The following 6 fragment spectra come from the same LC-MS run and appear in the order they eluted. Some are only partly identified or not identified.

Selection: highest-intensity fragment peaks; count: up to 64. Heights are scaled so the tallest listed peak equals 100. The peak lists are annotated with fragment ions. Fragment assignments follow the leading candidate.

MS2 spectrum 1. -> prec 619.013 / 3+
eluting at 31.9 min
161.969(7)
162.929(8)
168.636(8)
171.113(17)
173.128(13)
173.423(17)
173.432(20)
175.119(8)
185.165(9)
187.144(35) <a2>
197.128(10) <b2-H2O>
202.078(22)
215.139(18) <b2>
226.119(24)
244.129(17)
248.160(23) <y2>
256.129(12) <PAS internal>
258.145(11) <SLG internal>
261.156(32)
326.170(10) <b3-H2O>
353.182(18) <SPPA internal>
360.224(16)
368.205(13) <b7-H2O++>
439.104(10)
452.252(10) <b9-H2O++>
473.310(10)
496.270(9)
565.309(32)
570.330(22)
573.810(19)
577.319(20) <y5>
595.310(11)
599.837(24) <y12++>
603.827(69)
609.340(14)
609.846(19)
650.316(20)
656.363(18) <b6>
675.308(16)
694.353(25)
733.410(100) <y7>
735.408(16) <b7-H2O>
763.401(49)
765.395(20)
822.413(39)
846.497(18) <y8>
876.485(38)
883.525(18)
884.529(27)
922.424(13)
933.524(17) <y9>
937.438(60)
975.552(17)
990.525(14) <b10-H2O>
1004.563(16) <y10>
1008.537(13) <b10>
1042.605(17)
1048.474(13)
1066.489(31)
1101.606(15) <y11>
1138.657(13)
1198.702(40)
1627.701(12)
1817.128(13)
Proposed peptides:
1) ITEKPSPPASLGVTDITK isolated at M+1 - almost certain, 99%
PTMs: none | Calculated monoisotopic mass: 1853.0146 Da

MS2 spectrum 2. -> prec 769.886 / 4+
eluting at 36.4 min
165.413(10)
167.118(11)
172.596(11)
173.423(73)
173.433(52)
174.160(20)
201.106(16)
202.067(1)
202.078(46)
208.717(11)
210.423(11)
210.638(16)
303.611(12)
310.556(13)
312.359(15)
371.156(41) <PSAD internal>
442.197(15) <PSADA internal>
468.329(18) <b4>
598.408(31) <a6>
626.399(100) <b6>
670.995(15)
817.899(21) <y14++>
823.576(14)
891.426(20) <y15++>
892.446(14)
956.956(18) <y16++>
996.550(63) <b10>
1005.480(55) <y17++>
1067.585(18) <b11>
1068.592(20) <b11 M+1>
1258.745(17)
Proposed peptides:
1) RVVISAPSADAPMFVMGVN(+0.98)HEKYDNSLK - about even, 40%
2) RVVISAPSADAPMFVMGVNHEKYDN(+0.98)SLK - less likely, 35%
3) none of these - less likely, 25%
The fragments leave the site open.

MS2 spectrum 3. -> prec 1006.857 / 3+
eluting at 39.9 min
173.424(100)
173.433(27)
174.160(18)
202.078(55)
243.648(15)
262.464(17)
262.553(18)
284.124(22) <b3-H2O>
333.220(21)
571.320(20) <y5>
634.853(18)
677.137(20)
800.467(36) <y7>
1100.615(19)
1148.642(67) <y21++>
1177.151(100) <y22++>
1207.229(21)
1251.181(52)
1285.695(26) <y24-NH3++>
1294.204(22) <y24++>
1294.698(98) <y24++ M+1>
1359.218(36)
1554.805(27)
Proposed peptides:
1) EATESFGPGTIEYRPVAIALDTKGPEIR isolated at M+1 - about even, 60%
2) none of these - about even, 40%

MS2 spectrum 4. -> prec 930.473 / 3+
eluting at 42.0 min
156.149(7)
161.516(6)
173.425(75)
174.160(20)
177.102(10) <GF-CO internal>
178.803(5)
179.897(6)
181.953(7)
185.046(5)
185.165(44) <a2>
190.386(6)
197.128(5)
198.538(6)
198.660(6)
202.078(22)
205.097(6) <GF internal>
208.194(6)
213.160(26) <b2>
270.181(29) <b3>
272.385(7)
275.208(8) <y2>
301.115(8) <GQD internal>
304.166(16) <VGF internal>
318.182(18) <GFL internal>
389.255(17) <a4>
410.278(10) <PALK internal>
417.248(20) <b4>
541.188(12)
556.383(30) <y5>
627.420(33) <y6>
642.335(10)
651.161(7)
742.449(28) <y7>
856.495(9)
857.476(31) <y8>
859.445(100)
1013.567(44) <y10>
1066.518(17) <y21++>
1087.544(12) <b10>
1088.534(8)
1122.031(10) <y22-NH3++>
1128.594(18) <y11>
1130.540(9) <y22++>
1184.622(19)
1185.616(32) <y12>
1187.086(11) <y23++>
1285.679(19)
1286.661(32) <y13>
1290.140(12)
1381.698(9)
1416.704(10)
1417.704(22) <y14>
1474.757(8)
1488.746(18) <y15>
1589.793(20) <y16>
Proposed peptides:
1) IVGFLQGQDEITAMTGDGVN(+0.98)DAPALKK - almost certain, 98%
PTMs: deamidation on N20 | Calculated monoisotopic mass: 2788.3953 Da

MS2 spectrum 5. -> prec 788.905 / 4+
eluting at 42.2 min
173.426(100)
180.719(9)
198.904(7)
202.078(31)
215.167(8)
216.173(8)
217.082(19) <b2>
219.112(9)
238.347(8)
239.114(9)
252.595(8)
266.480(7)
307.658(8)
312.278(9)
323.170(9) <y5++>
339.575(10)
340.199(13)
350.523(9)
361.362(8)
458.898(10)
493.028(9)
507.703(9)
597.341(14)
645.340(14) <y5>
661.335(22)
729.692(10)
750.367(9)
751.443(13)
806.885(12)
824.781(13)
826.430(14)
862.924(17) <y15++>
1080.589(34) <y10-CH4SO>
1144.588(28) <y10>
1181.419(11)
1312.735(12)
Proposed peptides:
1) TDFAELPNKVAIQLNDTHPAM(+15.99)AIPELMR isolated at M+1 - about even, 40%
2) TDFAELPNKVAIQLNDTHP(+15.99)AMAIPELMR isolated at M+1 - less likely, 10%
3) TDFAELPNKVAIQLNDTHPAMAIPELM(+15.99)R isolated at M+1 - less likely, 5%
4) none of these - about even, 45%
The fragments leave the site open.

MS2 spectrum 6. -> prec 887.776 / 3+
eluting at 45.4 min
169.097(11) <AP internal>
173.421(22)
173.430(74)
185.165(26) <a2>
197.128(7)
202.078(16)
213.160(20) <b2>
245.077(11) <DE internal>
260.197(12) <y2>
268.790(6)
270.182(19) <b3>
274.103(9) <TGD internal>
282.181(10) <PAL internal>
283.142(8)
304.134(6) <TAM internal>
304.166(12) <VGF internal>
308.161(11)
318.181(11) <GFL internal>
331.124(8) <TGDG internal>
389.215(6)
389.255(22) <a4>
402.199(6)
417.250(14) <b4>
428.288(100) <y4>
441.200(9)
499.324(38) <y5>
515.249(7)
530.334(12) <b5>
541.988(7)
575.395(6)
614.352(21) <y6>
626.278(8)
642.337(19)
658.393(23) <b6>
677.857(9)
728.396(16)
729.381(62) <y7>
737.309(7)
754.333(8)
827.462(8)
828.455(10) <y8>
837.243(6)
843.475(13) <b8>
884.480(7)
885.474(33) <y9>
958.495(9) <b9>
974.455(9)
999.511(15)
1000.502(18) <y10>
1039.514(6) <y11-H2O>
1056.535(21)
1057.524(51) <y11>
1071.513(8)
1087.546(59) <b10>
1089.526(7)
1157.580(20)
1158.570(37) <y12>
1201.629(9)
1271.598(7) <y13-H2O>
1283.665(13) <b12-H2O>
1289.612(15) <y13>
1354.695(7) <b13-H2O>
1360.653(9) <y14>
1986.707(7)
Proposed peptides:
1) IVGFLQGQDEITAMTGDGVN(+0.98)DAPALK - highly likely, 95%
PTMs: deamidation on N20 | Calculated monoisotopic mass: 2660.3003 Da

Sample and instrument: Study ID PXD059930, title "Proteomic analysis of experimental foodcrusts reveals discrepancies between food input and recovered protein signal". Foodcrust extracted in 6 M GuHCl, reduced/alkylated (TCEP/CAA), SP3 bead clean-up, trypsin digestion, C18 ZipTip desalting; nanoLC C18 on Orbitrap Fusion, positive mode DDA top12, HCD. The protease used was trypsin. Instrument: Orbitrap Fusion (fragmentation by HCD).